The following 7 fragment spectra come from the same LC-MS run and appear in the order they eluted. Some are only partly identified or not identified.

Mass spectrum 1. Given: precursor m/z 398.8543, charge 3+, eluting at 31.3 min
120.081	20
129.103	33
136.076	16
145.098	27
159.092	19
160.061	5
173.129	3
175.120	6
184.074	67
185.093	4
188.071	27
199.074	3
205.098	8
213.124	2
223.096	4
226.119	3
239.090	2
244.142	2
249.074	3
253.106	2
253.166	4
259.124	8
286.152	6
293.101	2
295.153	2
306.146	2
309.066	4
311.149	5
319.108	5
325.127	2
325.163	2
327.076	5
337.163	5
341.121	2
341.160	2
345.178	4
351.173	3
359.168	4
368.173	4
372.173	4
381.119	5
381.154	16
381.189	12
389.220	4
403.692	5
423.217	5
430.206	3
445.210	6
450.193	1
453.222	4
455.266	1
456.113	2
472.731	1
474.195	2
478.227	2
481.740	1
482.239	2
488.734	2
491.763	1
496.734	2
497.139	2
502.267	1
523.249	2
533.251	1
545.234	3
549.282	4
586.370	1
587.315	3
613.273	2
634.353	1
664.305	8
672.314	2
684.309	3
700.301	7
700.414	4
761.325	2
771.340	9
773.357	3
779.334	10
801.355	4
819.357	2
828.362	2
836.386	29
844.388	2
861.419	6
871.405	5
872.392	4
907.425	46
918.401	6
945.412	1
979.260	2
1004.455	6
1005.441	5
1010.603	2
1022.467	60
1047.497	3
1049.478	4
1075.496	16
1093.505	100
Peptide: no reliable match

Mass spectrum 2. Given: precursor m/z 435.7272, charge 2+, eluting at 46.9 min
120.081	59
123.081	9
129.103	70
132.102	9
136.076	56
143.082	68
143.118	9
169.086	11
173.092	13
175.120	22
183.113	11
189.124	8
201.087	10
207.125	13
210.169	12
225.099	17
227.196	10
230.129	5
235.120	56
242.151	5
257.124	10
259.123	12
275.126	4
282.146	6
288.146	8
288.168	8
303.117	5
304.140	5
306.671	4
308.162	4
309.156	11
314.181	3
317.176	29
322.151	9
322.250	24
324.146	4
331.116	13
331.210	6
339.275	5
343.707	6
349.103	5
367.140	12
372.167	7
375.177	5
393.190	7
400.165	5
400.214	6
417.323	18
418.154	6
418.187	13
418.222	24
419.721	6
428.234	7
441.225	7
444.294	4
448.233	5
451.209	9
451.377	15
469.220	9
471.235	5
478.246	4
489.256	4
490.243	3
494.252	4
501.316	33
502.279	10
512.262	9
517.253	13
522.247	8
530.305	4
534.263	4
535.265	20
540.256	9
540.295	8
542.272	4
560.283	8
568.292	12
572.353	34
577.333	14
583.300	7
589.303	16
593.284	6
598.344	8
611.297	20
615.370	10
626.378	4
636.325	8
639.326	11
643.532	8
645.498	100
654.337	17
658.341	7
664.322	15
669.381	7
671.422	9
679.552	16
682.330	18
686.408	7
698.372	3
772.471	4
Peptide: AAAPHSFVA, 85%
Formula: C40H59N11O11 | Calculated mass: 869.4396 Da | Bond coverage: 6 of 8 | Protein match: Bone morphogenetic protein 7 (BMP7, P18075) | Protein positions: 8-16
Fragment assignments:
imm F: 120.081
b2: 143.082
y2: 189.124
y8^2+: 400.214
b5: 448.233
b6-H2O: 517.253
b6: 535.265
y5-H2O: 542.272
y5: 560.283
y6-H2O: 639.326
a7: 654.337
b7-H2O: 664.322
b7: 682.330

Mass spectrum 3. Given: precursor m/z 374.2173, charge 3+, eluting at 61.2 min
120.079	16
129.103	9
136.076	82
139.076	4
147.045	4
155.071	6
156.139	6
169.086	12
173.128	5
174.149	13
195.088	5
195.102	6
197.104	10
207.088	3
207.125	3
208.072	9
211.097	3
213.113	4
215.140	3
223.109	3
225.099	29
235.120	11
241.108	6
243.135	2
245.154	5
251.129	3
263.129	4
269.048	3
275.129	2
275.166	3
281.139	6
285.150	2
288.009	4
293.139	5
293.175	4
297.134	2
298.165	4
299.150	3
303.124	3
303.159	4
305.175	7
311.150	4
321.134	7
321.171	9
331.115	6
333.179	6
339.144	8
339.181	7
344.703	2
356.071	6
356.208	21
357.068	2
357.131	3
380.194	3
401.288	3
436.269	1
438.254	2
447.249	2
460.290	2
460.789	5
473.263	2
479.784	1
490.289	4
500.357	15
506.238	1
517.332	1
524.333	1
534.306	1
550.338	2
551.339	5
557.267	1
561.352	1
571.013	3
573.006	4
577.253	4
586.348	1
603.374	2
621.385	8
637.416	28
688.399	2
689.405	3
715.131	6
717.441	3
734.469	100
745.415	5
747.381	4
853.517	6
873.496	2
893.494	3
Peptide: not identified

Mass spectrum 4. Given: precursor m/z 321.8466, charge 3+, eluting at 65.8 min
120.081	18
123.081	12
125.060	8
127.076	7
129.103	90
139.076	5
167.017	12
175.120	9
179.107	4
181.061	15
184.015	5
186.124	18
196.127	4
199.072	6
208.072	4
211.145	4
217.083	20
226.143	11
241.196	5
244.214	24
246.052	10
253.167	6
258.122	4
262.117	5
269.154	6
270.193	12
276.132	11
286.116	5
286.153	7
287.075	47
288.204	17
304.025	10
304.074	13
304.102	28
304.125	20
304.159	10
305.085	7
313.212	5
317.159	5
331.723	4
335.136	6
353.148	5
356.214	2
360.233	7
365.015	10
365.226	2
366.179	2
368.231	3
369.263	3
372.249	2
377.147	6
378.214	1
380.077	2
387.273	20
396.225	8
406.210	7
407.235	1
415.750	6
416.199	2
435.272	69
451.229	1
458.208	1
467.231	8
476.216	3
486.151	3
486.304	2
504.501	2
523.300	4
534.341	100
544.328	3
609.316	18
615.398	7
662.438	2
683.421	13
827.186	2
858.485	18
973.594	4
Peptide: no confident match

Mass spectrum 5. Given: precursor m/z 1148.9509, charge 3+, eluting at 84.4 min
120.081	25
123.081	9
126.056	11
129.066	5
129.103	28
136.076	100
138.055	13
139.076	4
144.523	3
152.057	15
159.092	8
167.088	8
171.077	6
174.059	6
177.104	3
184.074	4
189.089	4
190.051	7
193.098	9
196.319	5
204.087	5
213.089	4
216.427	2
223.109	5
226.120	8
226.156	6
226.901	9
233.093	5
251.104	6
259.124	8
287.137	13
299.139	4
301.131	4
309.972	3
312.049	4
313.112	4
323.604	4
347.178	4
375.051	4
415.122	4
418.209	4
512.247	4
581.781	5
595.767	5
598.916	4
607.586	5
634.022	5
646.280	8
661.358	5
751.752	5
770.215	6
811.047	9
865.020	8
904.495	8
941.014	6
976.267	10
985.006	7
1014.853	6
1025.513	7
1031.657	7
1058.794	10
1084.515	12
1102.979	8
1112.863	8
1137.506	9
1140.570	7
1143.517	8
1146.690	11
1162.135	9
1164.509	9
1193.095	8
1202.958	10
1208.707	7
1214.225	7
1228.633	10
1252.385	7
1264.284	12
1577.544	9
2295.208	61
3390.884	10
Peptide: unidentified

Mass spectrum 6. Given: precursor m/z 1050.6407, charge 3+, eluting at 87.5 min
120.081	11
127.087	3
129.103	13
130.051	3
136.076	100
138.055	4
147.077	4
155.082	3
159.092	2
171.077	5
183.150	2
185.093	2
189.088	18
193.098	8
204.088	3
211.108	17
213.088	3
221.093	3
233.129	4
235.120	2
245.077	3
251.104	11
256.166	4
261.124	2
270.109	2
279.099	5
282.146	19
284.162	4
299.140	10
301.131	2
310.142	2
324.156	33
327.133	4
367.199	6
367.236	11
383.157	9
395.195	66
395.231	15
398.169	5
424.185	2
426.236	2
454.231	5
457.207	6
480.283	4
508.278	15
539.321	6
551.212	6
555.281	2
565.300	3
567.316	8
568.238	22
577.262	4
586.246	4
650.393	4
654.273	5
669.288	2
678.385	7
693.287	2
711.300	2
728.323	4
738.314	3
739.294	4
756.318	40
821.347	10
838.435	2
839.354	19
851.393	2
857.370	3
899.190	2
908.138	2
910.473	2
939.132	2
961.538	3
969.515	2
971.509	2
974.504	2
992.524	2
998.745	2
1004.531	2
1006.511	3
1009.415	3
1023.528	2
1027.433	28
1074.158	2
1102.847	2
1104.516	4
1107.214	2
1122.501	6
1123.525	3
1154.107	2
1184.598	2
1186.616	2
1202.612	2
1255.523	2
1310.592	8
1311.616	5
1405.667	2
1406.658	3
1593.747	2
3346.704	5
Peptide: not identified

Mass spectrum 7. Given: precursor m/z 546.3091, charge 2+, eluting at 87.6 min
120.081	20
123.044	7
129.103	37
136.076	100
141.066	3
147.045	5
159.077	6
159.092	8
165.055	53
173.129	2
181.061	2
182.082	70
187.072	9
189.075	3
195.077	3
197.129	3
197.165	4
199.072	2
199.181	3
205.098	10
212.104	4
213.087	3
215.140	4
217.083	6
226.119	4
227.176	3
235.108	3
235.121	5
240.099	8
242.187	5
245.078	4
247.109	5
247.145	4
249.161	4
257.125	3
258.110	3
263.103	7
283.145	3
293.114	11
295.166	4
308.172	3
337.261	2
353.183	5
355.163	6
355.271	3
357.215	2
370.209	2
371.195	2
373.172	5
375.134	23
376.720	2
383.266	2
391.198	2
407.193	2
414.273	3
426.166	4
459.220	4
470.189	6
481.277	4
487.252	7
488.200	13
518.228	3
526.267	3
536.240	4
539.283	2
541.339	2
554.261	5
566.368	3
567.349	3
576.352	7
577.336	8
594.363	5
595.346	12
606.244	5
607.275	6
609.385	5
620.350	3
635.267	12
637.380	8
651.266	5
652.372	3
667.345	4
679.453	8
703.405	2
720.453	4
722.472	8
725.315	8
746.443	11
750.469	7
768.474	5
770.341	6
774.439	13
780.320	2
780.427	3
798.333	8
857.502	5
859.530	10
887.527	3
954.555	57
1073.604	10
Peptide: HPARLGAALW, 45%
Fragment assignments:
imm W: 159.092
y1: 205.098
b2: 235.121
b6-NH3^2+: 308.172
b7: 703.405
a8: 746.443
b8: 774.439
y8: 857.502
a9: 859.530
b9: 887.527
y9: 954.555

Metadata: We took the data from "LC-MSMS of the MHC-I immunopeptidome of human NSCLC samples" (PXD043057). Source organism: Homo sapiens. Proteogenomic study of the MHC class I immunopeptidome of primary non-small cell lung cancer tumors, using sample-specific RNA-seq databases to identify MHC I-associated peptides and classify them as mutated or unmutated tumor antigens. All runs are tumor samples from individual patients, some injected twice, with no treatment or control groups. Conditions of this sample: material: lung tumor tissue; clinical group: non-small cell lung carcinoma; extract: MHC class I immunoprecipitation (W6/32), eluted peptides. Data were acquired on peptides that had not been treated with a protease. Run on orbitrap.